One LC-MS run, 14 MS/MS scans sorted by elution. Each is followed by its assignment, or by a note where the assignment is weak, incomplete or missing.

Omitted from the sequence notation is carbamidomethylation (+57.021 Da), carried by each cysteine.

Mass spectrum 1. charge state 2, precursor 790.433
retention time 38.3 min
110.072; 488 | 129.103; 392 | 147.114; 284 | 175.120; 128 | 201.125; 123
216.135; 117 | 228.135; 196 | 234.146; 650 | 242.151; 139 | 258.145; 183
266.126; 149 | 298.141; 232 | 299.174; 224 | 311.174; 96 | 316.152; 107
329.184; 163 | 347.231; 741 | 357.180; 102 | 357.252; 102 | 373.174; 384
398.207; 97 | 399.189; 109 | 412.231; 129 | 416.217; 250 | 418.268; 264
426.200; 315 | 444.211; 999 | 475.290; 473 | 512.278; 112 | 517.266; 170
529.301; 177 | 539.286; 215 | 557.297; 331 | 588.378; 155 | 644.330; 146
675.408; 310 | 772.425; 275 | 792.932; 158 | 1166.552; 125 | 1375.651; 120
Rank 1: VSETHQSLLGLHQK selected as M+3
P(correct): 0.55
Ions assigned: 110.072 = imm(H) | 129.103 = y1-H2O | 147.114 = y1 | 258.145 = y2-NH3 | 298.141 = b3-H2O | 316.152 = b3 | 399.189 = b4-H2O | 412.231 = y3

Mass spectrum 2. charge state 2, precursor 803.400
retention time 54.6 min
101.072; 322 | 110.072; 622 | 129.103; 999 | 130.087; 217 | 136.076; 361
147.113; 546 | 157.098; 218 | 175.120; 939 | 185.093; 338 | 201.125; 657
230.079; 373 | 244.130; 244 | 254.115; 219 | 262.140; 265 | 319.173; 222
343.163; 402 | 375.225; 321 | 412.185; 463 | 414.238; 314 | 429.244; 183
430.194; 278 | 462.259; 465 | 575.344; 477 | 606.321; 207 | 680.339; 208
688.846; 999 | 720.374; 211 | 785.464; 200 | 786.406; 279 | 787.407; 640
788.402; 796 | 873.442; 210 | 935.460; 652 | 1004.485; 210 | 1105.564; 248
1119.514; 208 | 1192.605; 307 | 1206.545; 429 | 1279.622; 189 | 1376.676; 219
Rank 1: DIPSSGLSQNTSVGSR selected as M+1
P(correct): 0.99
Modified residues: none
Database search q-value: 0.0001
Protein's organism: Candida albicans
Ions assigned: 101.072 = imm(Q) | 175.120 = y1 | 201.125 = a2 | 244.130 = internal SVG | 319.173 = y3 | 606.321 = y6 | 680.339 = y14-NH3++ | 688.846 = y14++ | 720.374 = y7 | 935.460 = y9 | 1105.564 = y11 | 1192.605 = y12 | 1279.622 = y13 | 1376.676 = y14

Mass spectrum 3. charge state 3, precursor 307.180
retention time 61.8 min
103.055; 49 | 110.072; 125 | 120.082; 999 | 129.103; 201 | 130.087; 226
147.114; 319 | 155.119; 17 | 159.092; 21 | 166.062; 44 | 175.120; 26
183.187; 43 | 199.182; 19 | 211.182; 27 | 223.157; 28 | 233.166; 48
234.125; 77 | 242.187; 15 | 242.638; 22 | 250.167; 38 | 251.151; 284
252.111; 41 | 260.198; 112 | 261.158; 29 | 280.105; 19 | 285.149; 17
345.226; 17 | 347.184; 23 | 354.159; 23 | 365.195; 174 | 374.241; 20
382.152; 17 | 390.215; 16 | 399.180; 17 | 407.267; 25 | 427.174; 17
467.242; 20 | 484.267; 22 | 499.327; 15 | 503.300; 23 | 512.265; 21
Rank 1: LHNFFIK selected as M+1
P(correct): 0.98
Modified residues: none
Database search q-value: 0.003
Protein's organism: Candida albicans
Ions assigned: 110.072 = imm(H) | 120.082 = imm(F) | 129.103 = y1-H2O | 130.087 = y1-NH3 | 147.114 = y1 | 223.157 = a2 | 242.187 = y2-H2O | 251.151 = b2 | 252.111 = internal HN | 260.198 = y2 | 347.184 = b3-H2O | 365.195 = b3 | 399.180 = internal HNF | 407.267 = y3 | 484.267 = a4 | 512.265 = b4

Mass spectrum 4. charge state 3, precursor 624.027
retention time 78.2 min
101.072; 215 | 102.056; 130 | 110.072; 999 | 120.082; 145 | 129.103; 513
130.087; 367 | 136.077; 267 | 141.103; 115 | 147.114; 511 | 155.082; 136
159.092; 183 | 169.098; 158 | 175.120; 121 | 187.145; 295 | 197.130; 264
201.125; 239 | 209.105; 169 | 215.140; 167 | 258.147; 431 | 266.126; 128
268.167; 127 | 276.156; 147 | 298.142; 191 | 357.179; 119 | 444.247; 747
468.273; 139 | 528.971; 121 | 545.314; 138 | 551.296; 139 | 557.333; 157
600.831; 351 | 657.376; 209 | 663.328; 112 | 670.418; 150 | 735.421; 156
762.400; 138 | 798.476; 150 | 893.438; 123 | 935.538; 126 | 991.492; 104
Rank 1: LTAHQLALSHQLLPAEK
P(correct): 0.99
Modified residues: none
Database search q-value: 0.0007
Protein's organism: Candida albicans
Specificity: one end was not made by the enzyme
Ions assigned: 101.072 = imm(Q) | 102.056 = imm(E) | 110.072 = imm(H) | 129.103 = y1-H2O | 130.087 = y1-NH3 | 141.103 = internal PA-CO | 147.114 = y1 | 169.098 = internal PA | 187.145 = a2 | 197.130 = b2-H2O | 201.125 = internal LS | 209.105 = internal AH | 215.140 = b2 | 258.147 = y2-H2O | 266.126 = internal HQ | 268.167 = b3-H2O | 276.156 = y2 | 298.142 = internal PAE | 444.247 = y4 | 468.273 = b9++ | 528.971 = y14+++ | 551.296 = b5 | 557.333 = y5 | 600.831 = b11++ | 657.376 = b12++ | 670.418 = y6 | 735.421 = b7 | 798.476 = y7 | 935.538 = b9

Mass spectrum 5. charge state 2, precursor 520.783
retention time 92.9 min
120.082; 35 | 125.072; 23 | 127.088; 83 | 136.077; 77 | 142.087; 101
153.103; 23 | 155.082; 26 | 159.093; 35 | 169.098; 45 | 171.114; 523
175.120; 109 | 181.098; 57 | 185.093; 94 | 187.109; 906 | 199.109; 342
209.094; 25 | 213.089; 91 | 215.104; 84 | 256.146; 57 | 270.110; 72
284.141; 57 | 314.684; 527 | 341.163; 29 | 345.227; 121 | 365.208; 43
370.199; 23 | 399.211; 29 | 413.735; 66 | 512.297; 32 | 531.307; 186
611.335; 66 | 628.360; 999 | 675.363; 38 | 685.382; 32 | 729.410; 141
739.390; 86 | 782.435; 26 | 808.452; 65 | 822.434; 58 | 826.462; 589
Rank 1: DVPTPWGIR
P(correct): 0.99
Modified residues: none
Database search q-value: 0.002
Protein's organism: Candida albicans
Specificity: one end was not made by the enzyme
Ions assigned: 159.093 = imm(W) | 171.114 = internal GI | 175.120 = y1 | 181.098 = internal PT-H2O | 187.109 = a2 | 199.109 = internal PT | 215.104 = b2 | 256.146 = internal PW-CO | 284.141 = internal PW | 314.684 = y5++ | 341.163 = internal PWG | 345.227 = y3 | 365.208 = y6++ | 413.735 = y7++ | 531.307 = y4 | 611.335 = y5-NH3 | 628.360 = y5 | 729.410 = y6 | 808.452 = y7-H2O | 826.462 = y7

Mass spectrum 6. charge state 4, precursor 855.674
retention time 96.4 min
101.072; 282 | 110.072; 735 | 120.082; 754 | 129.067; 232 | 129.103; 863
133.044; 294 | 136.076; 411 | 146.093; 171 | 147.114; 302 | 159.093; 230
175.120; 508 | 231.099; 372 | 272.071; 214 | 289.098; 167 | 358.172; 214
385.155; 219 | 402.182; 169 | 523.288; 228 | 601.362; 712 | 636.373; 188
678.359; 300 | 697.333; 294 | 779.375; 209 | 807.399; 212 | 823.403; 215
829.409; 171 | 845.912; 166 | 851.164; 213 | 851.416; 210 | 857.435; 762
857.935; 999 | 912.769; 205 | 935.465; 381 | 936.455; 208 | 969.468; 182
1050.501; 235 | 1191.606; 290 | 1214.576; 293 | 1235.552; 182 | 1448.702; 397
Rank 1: QCLLGLHEIYHNNSYKPTSLDQENFIER selected as M+1
P(correct): 0.85
Modified residues: only the fixed ones
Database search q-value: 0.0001
Protein's organism: Candida albicans
Ions assigned: 101.072 = a1 | 110.072 = imm(H) | 120.082 = imm(F) | 133.044 = imm(C(cam)) | 136.076 = imm(Y) | 175.120 = y1 | 272.071 = b2-NH3 | 289.098 = b2 | 385.155 = b3-NH3 | 402.182 = b3 | 678.359 = y5 | 807.399 = y6 | 823.403 = y20+++ | 851.164 = precursor-NH3++++ | 851.416 = precursor-NH3++++ M+1 | 935.465 = y7 | 1050.501 = y8 | 1448.702 = y12

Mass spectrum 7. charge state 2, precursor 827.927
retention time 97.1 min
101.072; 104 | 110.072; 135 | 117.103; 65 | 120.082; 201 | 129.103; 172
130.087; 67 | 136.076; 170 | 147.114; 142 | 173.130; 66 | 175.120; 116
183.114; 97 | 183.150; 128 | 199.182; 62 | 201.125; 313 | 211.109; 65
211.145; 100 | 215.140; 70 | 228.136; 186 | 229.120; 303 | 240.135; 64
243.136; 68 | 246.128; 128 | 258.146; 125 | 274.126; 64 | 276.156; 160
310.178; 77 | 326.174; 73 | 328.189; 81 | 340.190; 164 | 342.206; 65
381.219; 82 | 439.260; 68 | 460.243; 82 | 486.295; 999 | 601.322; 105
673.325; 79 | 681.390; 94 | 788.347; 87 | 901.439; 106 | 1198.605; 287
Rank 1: EVVQPTVIDYESFK selected as M+1
P(correct): 0.99
Modified residues: none
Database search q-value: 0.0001
Protein's organism: Candida albicans
Ions assigned: 101.072 = imm(Q) | 120.082 = imm(F) | 129.103 = y1-H2O | 130.087 = y1-NH3 | 136.076 = imm(Y) | 147.114 = y1 | 201.125 = a2 | 211.109 = b2-H2O | 229.120 = b2 | 310.178 = b3-H2O | 328.189 = b3 | 381.219 = y3 | 673.325 = y5 | 788.347 = y6 | 901.439 = y7 | 1198.605 = y10

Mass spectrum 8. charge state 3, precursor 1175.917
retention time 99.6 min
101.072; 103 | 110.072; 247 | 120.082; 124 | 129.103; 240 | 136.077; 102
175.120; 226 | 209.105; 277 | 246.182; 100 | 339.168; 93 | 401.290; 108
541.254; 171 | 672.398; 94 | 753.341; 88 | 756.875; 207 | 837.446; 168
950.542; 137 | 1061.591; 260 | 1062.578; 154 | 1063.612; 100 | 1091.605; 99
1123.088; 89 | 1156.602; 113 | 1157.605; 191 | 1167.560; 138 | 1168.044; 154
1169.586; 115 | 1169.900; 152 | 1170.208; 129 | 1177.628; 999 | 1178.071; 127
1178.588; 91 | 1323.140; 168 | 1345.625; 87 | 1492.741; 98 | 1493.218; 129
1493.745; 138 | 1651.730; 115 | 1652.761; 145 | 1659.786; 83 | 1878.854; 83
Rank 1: HAFANPDKPALICEADDEKDSHILTYGDLLR selected as M+1
P(correct): 0.90
Modified residues: only the fixed ones
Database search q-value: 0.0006
Protein's organism: Candida albicans
Ions assigned: 110.072 = imm(H) | 120.082 = imm(F) | 136.077 = imm(Y) | 175.120 = y1 | 209.105 = b2 | 401.290 = y3 | 541.254 = b5 | 753.341 = b7 | 837.446 = y7 | 950.542 = y8 | 1063.612 = y9 | 1169.586 = precursor-H2O+++ | 1169.900 = precursor-NH3+++ | 1492.741 = y26++

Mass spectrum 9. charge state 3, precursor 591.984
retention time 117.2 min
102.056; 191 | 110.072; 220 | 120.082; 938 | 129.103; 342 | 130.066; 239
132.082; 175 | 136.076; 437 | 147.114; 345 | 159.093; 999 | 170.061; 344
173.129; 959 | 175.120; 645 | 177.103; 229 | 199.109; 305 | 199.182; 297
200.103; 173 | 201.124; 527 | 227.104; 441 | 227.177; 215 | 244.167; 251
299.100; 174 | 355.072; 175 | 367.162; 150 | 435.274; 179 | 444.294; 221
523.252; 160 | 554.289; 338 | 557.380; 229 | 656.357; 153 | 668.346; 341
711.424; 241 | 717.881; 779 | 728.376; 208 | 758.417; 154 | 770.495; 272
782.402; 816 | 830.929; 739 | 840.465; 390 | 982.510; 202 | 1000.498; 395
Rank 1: IPEVNAAWLGEQGVIR with a sodium ion in place of a proton (+21.982 Da) (unlocalised)
P(correct): 0.40
Ions assigned: 102.056 = imm(E) | 159.093 = imm(W) | 175.120 = y1 | 444.294 = y4 | 554.289 = y15+++ | 668.346 = y12++ | 717.881 = y13++ | 782.402 = y14++ | 830.929 = y15++

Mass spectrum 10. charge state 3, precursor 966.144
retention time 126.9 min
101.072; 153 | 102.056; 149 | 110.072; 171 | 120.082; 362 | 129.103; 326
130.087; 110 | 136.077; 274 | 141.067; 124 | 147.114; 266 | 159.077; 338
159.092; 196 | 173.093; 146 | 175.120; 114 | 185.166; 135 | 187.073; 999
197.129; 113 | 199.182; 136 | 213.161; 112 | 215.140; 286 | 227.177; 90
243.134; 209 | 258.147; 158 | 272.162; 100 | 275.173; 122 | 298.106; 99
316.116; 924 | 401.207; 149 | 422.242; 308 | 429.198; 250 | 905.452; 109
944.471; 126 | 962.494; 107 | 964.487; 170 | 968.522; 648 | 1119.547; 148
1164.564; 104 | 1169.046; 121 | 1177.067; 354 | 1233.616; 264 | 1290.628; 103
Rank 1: GEEIIDNNSIEQWSRPDVYQVFQK selected as M+2
P(correct): 0.90
Modified residues: none
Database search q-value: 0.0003
Protein's organism: Candida albicans
Ions assigned: 101.072 = imm(Q) | 102.056 = imm(E) | 120.082 = imm(F) | 129.103 = y1-H2O | 130.087 = y1-NH3 | 136.077 = imm(Y) | 147.114 = y1 | 159.077 = a2 | 159.092 = imm(W) | 187.073 = b2 | 199.182 = internal II-CO | 215.140 = internal EI-CO | 227.177 = internal II | 243.134 = internal EI | 258.147 = y2-NH3 | 275.173 = y2 | 298.106 = b3-H2O | 316.116 = b3 | 401.207 = a4 | 422.242 = y3 | 429.198 = b4 | 905.452 = y14++ | 1119.547 = y18++ | 1177.067 = y19++ | 1233.616 = y20++

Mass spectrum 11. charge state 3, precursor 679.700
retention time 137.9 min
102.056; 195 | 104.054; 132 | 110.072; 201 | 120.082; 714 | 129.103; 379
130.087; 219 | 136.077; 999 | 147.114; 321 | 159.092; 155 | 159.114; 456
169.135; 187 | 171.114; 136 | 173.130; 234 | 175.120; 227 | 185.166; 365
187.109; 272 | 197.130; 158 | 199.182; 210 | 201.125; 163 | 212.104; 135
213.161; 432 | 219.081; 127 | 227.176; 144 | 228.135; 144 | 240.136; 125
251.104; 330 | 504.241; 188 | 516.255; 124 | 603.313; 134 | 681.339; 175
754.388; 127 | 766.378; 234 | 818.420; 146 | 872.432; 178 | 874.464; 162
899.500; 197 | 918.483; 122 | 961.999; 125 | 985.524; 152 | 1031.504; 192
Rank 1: SVIGLLNPYAEIYVNNEK selected as M+1
P(correct): 0.90
Modified residues: none
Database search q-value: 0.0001
Protein's organism: Candida albicans
Ions assigned: 102.056 = imm(E) | 129.103 = y1-H2O | 130.087 = y1-NH3 | 136.077 = imm(Y) | 147.114 = y1 | 159.114 = a2 | 187.109 = b2 | 504.241 = y4 | 603.313 = y5 | 766.378 = y6

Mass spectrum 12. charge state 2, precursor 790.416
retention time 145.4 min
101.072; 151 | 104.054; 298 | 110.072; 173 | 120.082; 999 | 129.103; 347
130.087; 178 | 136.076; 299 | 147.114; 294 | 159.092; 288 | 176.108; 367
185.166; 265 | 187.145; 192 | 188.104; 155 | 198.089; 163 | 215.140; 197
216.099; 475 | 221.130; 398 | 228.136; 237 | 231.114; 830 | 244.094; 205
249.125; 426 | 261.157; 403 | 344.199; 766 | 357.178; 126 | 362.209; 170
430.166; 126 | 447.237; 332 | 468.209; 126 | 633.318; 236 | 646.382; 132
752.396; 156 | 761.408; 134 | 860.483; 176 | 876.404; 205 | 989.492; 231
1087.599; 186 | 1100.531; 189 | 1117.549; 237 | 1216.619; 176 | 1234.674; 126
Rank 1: FTLVQLNEWWNK selected as M+2
P(correct): 0.99
Modified residues: none
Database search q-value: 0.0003
Protein's organism: Candida albicans
Ions assigned: 101.072 = imm(Q) | 120.082 = imm(F) | 129.103 = y1-H2O | 130.087 = y1-NH3 | 147.114 = y1 | 159.092 = imm(W) | 187.145 = internal TL-CO | 215.140 = internal TL | 216.099 = internal NE-CO | 221.130 = a2 | 228.136 = internal VQ | 231.114 = b2-H2O | 244.094 = internal NE | 249.125 = b2 | 261.157 = y2 | 344.199 = b3-H2O | 357.178 = internal LNE | 362.209 = b3 | 447.237 = y3 | 633.318 = y4 | 876.404 = y6 | 989.492 = y7 | 1100.531 = y8-NH3 | 1117.549 = y8 | 1216.619 = y9

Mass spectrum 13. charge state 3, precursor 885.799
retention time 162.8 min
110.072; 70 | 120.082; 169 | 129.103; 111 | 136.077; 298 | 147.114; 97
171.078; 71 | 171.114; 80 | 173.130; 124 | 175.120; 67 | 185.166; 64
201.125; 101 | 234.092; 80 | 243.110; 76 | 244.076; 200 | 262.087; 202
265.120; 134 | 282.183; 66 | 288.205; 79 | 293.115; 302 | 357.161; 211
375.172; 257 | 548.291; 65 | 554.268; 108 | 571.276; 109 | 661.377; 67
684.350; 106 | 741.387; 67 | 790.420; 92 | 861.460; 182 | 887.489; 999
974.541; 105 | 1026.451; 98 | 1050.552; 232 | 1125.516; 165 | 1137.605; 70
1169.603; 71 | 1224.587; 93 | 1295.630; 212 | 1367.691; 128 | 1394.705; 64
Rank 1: VLETLHELDPPTTAYLAELMELR selected as M+1
P(correct): 0.90
Modified residues: none
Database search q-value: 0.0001
Protein's organism: Candida albicans
Ions assigned: 110.072 = imm(H) | 136.077 = imm(Y) | 175.120 = y1 | 185.166 = a2 | 288.205 = y2 | 548.291 = y4 | 661.377 = y5 | 790.420 = y6 | 861.460 = y7 | 974.541 = y8 | 1050.552 = b9 | 1137.605 = y9

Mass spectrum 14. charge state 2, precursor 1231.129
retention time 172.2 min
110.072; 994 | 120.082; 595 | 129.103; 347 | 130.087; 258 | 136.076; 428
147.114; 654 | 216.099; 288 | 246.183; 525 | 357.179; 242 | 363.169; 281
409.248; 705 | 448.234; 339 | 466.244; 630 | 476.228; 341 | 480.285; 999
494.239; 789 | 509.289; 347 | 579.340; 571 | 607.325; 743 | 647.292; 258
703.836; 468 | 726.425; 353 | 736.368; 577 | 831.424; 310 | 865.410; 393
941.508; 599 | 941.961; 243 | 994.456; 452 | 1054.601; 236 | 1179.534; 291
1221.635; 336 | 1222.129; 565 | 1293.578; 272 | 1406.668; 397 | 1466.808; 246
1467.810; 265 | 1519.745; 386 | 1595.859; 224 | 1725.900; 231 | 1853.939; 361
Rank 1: ELNHLEEEGQNLLSQFVAYVK selected as M+1
P(correct): 0.99
Modified residues: none
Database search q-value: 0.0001
Protein's organism: Candida albicans
Ions assigned: 110.072 = imm(H) | 120.082 = imm(F) | 129.103 = y1-H2O | 130.087 = y1-NH3 | 136.076 = imm(Y) | 147.114 = y1 | 216.099 = internal SQ | 246.183 = y2 | 357.179 = b3 | 363.169 = internal SQF | 409.248 = y3 | 466.244 = a4 | 476.228 = b4-H2O | 480.285 = y4 | 494.239 = b4 | 607.325 = b5 | 647.292 = b11++ | 703.836 = b12++ | 726.425 = y6 | 736.368 = b6 | 865.410 = b7 | 941.508 = y8 | 994.456 = b8 | 1054.601 = y9 | 1179.534 = b10 | 1221.635 = precursor-H2O++ | 1222.129 = precursor-NH3++ | 1293.578 = b11 | 1406.668 = b12 | 1466.808 = y13 | 1467.810 = y13 M+1 | 1519.745 = b13 | 1595.859 = y14 | 1853.939 = y16

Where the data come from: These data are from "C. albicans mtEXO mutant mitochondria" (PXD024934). Sampled organism(s): Candida albicans. The sample: material: isolated mitochondria; extract: FASP trypsin digest. Proteins were proteolysed with trypsin. The mass spectrometer used was LTQ Orbitrap Elite, with HCD as the fragmentation method.